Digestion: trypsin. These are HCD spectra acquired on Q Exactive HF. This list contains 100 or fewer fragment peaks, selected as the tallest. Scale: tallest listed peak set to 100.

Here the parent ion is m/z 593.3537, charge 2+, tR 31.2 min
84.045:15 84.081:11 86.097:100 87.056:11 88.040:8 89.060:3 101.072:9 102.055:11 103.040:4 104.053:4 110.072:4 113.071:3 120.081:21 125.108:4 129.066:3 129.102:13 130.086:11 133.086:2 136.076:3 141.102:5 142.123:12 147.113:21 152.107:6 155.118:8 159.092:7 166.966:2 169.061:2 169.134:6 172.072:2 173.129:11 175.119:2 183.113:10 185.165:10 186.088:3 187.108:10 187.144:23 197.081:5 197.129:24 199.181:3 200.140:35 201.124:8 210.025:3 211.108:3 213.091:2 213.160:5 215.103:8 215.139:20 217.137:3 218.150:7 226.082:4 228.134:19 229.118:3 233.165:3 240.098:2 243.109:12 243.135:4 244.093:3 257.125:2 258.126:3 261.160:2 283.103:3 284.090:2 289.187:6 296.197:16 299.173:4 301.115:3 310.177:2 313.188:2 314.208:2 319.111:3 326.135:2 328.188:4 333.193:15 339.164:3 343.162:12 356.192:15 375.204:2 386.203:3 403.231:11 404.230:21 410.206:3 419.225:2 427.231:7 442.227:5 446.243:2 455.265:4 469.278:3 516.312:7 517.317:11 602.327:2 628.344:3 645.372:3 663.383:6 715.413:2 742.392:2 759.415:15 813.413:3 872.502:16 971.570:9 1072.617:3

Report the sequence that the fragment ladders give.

The neutral mass is 1184.693 Da for the 2+ precursor at m/z 593.3537.

Stepping through the y ions from the C-terminus, beginning from water plus a proton (19.018):
y1 147.113: +128.095 = K
y2 333.193: +186.080 = W
y3 404.230: +71.037 = A
y4 517.317: +113.087 = L/I
y5 645.372: +128.055 = Q
y6 759.415: +114.043 = N
y7 872.502: +113.087 = L/I
y8 971.570: +99.068 = V
y9 1072.617: +101.047 = T
What remains between the final y ion and the whole peptide (MH+)? 113.08 = L/I

b series, read from the N-terminus, beginning at a proton (1.007):
b2 215.139: +214.132 = a gap (could be L/I + T, in either order)
b3 314.208: +99.069 = V

LTVLNQIAWK is the matched peptide, and its calculated mass is 1184.692 Da. The steps do not tell L from I, so the letters chosen there are not shown by the ladders.

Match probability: 99%
Assigned peaks: [(84.045, "imm Q-NH3"), (84.081, "imm K-NH3"), (86.097, "imm L/I"), (87.056, "imm N"), (101.072, "imm Q"), (129.102, "y(1)-H2O"), (130.086, "y(1)-NH3"), (147.113, "y(1)"), (159.092, "imm W"), (173.129, "int. TV-CO"), (183.113, "int. TV-H2O"), (185.165, "int. VL-CO"), (187.144, "a(2)"), (197.129, "b(2)-H2O"), (200.140, "int. LN-CO"), (201.124, "int. TV"), (213.160, "int. VL"), (215.139, "b(2)"), (228.134, "int. LN"), (243.109, "int. NQ"), (258.126, "int. AW"), (296.197, "b(3)-H2O"), (313.188, "int. QIA"), (314.208, "b(3)"), (333.193, "y(2)"), (356.192, "int. LNQ"), (404.230, "y(3)"), (427.231, "int. NQIA"), (455.265, "int. VLNQ"), (469.278, "int. LNQI"), (517.317, "y(4)"), (628.344, "y(5)-NH3"), (645.372, "y(5)"), (742.392, "y(6)-NH3"), (759.415, "y(6)"), (872.502, "y(7)"), (971.570, "y(8)"), (1072.617, "y(9)")]